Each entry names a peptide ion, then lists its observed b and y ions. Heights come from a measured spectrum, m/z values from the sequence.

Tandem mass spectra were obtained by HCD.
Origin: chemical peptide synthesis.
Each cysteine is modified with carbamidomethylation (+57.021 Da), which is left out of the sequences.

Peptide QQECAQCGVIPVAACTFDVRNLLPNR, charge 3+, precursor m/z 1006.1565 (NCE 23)
175.119	33	y1
257.124	95	b2
386.167	78	b3
491.301	51	y8++
617.235	73	b5
745.293	46	b6
752.888	60	y12++
788.407	86	y13++
823.925	93	y14++
921.986	999	y16++
978.528	417	y17++
1056.573	346	y19++
1136.588	413	y20++
1174.498	84	b10
1200.617	188	y21++
1236.136	140	y22++
1316.127	106	b23++
1316.151	106	y23++
1380.673	132	y24++

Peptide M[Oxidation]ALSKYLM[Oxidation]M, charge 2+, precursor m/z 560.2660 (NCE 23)
150.058	501	y1
219.080	609	b2
297.094	783	y2
332.164	594	b3
410.178	115	y3
485.740	688	b8++
788.368	999	y6
901.452	713	y7
970.474	309	b8
972.489	115	y8

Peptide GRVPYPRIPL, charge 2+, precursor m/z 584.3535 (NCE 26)
132.102	98	y1
214.130	354	b2
229.155	627	y2
313.198	270	b3
413.738	615	b7++
428.258	149	y7++
470.280	702	b8++
477.792	96	y8++
518.806	93	b9++
573.314	160	b5
595.393	207	y5
855.509	999	y7
954.577	546	y8

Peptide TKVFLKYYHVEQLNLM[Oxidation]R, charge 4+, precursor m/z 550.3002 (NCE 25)
175.119	55	y1
218.123	77	y3++
230.150	166	b2
275.144	80	y4++
295.189	9	b5++
322.154	210	y2
329.218	60	b3
331.686	87	y5++
359.237	26	b6++
394.222	50	b9+++
395.716	59	y6++
427.245	64	b10+++
435.238	505	y3
440.768	16	b7++
460.237	26	y7++
470.259	339	b11+++
494.578	14	y11+++
509.771	49	y8++
512.945	747	b12+++
522.300	14	b8++
537.277	42	y12+++
549.281	999	y4
574.971	18	y13+++
578.301	33	y9++
588.654	186	b14+++
589.371	110	b5
590.829	285	b9++
623.994	68	y14+++
640.364	144	b10++
657.017	540	y15+++
659.832	35	y10++
662.365	235	y5
699.715	75	y16+++
704.885	231	b11++
717.466	24	b6
741.364	162	y11++
768.914	926	b12++
790.424	146	y6
805.411	37	y12++
825.456	219	b13++
861.953	25	y13++
882.478	106	b14++
919.467	66	y7
939.020	9	b15++
1018.535	9	y8
1043.592	7	b8

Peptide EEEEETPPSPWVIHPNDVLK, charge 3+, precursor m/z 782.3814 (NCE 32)
147.113	110	y1
259.092	333	b2
260.197	81	y2
388.135	117	b3
659.369	116	y11++
685.388	242	y6
702.885	50	y12++
751.412	94	y13++
799.938	999	y14++
822.447	131	y7
935.531	61	y8
1034.599	41	y9
1317.731	122	y11
1501.816	70	y13

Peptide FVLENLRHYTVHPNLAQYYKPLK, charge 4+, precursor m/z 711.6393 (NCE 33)
147.113	213	y1
247.144	590	b2
260.197	87	y2
357.250	767	y3
360.228	48	b3
485.345	113	y4
489.271	54	b4
491.273	28	y12+++
505.283	39	b8++
505.787	56	y8++
524.296	55	y13+++
574.302	171	b14+++
586.814	35	b9++
611.997	58	b15+++
612.333	80	y15+++
635.676	40	b16+++
637.338	47	b10++
648.408	96	y5
667.877	480	y11++
678.362	51	b17+++
736.406	100	y12++
755.402	129	b12++
785.762	42	y19+++
785.941	29	y13++
803.928	31	b13++
811.471	153	y6
828.776	185	y20+++
829.769	78	b20+++
836.464	40	y14++
860.950	49	b14++
866.471	999	y21+++
872.499	48	b7
899.494	201	y22+++
899.815	238	b22+++
917.492	63	b15++
917.996	72	y15++
939.530	151	y7
953.010	80	b16++
1009.558	42	b8
1010.567	178	y8
1017.039	82	b17++
1098.571	97	b18++
1123.651	68	y9
1172.621	38	b9
1334.747	192	y11
1372.737	44	b11
1509.796	36	b12

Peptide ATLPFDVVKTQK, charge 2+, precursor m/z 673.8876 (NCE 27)
147.113	31	y1
173.092	59	b2
275.171	8	y2
286.176	7	b3
376.219	45	y3
383.229	8	b4
482.777	15	y8++
504.314	55	y4
531.303	999	y9++
587.845	232	y10++
603.382	58	y5
638.369	14	y11++
645.324	8	b6
702.451	48	y6
817.478	113	y7
964.546	83	y8
1061.599	582	y9
1072.604	7	b10
1174.683	29	y10
1200.662	11	b11

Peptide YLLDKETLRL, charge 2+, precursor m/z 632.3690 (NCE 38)
132.102	55	y1
277.155	330	b2
288.203	59	y2
380.240	67	y6++
401.287	57	y3
437.753	119	y7++
494.295	91	y8++
502.335	254	y4
550.837	62	y9++
631.377	402	y5
759.472	696	y6
874.499	999	y7
987.583	765	y8
1100.667	56	y9

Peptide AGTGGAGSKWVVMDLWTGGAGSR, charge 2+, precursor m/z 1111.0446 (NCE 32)
175.119	215	y1
344.156	167	b5
504.252	222	y6
605.300	490	y7
687.342	195	b9
791.379	387	y8
873.421	410	b10
904.464	653	y9
972.490	319	b11
1019.490	364	y10
1071.558	203	b12
1075.526	139	y22++
1150.531	594	y11
1202.599	150	b13
1249.599	977	y12
1317.626	226	b14
1348.668	725	y13
1534.747	999	y14
1662.842	151	y15

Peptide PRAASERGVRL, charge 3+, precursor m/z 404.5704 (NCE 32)
132.102	125	y1
198.621	61	b4++
242.137	44	b5++
254.161	254	b2
288.203	81	y2
300.701	342	y5++
306.659	43	b6++
325.198	70	b3
365.222	47	y6++
384.709	193	b7++
387.271	82	y3
396.235	279	b4
408.738	37	y7++
413.220	181	b8++
444.293	641	y4
462.754	326	b9++
479.775	999	y9++
483.267	294	b5
540.805	198	b10++
557.826	39	y10++
612.310	323	b6